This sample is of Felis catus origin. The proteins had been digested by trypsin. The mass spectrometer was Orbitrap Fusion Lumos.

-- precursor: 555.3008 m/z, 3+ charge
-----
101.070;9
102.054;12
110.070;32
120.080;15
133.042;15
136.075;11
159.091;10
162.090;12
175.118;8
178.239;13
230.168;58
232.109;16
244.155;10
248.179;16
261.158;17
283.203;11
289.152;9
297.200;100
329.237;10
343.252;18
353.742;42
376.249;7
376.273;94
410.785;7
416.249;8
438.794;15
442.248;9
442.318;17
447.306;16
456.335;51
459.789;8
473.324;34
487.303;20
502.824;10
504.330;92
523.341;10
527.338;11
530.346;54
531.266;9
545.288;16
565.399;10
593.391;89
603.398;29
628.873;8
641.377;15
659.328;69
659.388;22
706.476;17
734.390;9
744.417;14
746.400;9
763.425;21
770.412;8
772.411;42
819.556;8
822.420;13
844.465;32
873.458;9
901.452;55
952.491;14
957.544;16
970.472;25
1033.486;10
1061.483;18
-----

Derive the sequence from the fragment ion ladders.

Precursor m/z 555.3008, charge 3+, neutral mass 1662.881 Da.

With water plus a proton (19.018) as the starting point, the y ladder from the C-terminus reads:
y1 376.273: +357.255 = K(+229.16)
y2 504.330: +128.057 = Q
y3 603.398: +99.068 = V
y4 763.425: +160.027 = C(+57.02)
End of the y ladder to MH+: 900.46 = a gap of unknown composition

b ladder as read from the N-terminus, with a proton (1.007) as the base:
b1 416.249: +415.242 = W with the terminal +229.16
b2 545.288: +129.039 = E
b3 659.328: +114.040 = N
b4 772.411: +113.083 = L/I
b5 901.452: +129.041 = E
b6 1061.483: +160.031 = C(+57.02)
Last b ion to MH+ minus water: 584.39 = a gap of unknown composition

Sequence matched: [TMT6plex]-WENLEC[Carbamidomethyl]VQK[TMT6plex] (theoretical mass 1662.881 Da). The ladders do not distinguish L from I.

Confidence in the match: very strong, 99%
Peak identities: y1 at 376.273, y2 at 504.330, b3 at 659.328, whole tag at 230.168, b5 at 901.452, b4 at 772.411, y3 at 603.398, y4 at 763.425, y2-17 at 487.303, b6 at 1061.483, b2 at 545.288, imm. C(cam) at 133.042, a4 at 744.417, imm. E at 102.054, imm. W at 159.091, y2-17^2+ at 244.155, a6 at 1033.486, y4-17 at 746.400, a5 at 873.458, imm. Q at 101.070, b1 at 416.249